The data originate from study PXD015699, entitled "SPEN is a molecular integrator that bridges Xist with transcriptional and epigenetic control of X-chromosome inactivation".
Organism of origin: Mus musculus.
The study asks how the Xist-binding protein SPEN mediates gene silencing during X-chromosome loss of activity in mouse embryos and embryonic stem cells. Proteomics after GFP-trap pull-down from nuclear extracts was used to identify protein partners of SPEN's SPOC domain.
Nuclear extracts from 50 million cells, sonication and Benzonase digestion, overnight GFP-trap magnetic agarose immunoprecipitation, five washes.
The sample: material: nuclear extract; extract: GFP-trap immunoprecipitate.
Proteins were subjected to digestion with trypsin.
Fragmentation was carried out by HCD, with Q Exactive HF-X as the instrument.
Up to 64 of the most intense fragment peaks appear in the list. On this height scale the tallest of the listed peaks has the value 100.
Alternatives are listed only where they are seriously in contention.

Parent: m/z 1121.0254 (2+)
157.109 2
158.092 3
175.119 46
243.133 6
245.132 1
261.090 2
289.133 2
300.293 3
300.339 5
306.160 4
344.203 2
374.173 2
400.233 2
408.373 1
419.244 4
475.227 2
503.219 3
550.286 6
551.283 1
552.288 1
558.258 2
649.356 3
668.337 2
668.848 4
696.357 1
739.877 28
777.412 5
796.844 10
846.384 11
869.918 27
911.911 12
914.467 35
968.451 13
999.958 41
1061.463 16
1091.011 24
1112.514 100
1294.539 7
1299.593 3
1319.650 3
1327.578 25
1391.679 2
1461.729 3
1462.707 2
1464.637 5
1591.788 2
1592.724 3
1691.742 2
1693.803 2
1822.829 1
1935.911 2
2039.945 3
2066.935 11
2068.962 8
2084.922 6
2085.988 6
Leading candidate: LEMEMEAARHEHQVMLMR (high, 99%)
Mods: none | Elemental formula: C92H153N29O28S4 | Theoretical neutral mass: 2240.0323 Da | Mass error: +1.8 ppm | Explained intensity: 84% | Bond coverage: 13 of 17 | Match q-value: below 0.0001 | Protein: Non-POU domain-containing octamer-binding protein (Nono, Q99K48) | Position in protein: 298-315 | Order not fixed by the main ion series: L1-E2, M5-E6, H10-E11
Ion assignments: 1112.514 is p-NH3++, 175.119 is y1+, 999.958 is y16++, 914.467 is y7+, 739.877 is y12++, 869.918 is y14++, 1327.578 is b11+, 1061.463 is b9+, 968.451 is b16++, 911.911 is b15++, 846.384 is b14++, 2066.935 is b17+, 796.844 is b13++, 243.133 is b2+, 550.286 is y4+, 1464.637 is b12+, 777.412 is y6+, 419.244 is y3+, 306.160 is y2+, 668.848 is y10++, 649.356 is y5+, 1461.729 is y12-NH3+, 158.092 is y1-NH3+, 1319.650 is y10-NH3+, 1592.724 is b13+, 503.219 is b4+, 157.109 is y1-H2O+, 1935.911 is b16+, 1691.742 is b14+, 289.133 is y2-NH3+, 261.090 is int(EM), 374.173 is b3+, 344.203 is int(VML), 1822.829 is b15+, 245.132 is int(ML)